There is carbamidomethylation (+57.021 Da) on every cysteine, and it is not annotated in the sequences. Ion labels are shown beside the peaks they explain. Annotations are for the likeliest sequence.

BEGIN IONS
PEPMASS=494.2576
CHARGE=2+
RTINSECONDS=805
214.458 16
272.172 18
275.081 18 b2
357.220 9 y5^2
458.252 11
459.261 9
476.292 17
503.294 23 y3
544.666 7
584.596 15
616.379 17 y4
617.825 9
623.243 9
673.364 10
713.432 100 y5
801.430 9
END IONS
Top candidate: NCPIQK[Lactyl]R (prob. 0.90)
Modified residues: lactylation on K6; Formula: C40H70N14O13S; Matched intensity: 56%; From protein: Histone-lysine N-methyltransferase SETD5 (SETD5, Q9C0A6); Measured neutral mass: 986.501 Da

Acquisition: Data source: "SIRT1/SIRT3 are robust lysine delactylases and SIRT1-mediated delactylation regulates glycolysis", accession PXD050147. Sample species: Homo sapiens. Sample conditions: strain: HepG2; material: cells; health: hepatoblastoma; genotype: wild type; extract: lysine lactylation peptide enrichment (pan anti-Kla). Cleaved with trypsin. Instrument: Q Exactive HF, HCD.